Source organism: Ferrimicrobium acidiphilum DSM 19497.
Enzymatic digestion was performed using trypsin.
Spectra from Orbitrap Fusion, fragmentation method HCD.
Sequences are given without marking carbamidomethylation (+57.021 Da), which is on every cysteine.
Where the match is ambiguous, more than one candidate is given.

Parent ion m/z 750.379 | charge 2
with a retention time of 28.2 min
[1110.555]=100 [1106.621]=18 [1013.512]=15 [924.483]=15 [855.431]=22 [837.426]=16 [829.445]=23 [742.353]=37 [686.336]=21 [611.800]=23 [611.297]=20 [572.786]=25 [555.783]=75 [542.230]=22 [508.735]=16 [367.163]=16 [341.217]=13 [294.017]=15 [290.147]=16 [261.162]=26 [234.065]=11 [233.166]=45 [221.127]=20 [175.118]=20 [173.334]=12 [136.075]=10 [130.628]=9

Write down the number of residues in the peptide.
Number of residues: 13.

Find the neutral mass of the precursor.
Multiplying (m/z − 1.00728) by 2 gives a neutral mass of 1498.743 Da.

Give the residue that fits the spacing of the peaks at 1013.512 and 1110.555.
The observed gap, 97.043, agrees with the residue mass of proline (P), 97.053.

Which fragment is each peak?
175.118 (y1 +R) | 290.147 (y2 +D) | 542.230 (y4 +HD) | 742.353 (y6 +SI) | 855.431 (y7 +I) | 1013.512 (y9 +GT) | 1110.555 (y10 +P) | 555.783 (y10(2+)) | 261.162 (b2 +FL) | 837.426 (y7-H2O) | 611.297 (y11-H2O(2+)) | 611.800 (y11-NH3(2+)) | 233.166 (a2)

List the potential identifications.
FLEPGTISIHDDR [99%]

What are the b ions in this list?
b2.

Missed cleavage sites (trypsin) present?
No missed cleavages.

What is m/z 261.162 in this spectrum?
m/z 261.162 is assigned as b2, that is, the first 2 residues (FL), charge 1+.

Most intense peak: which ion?
What appears at m/z 1110.555 is y10, namely the last 10 residues (PGTISIHDDR), charge 1+.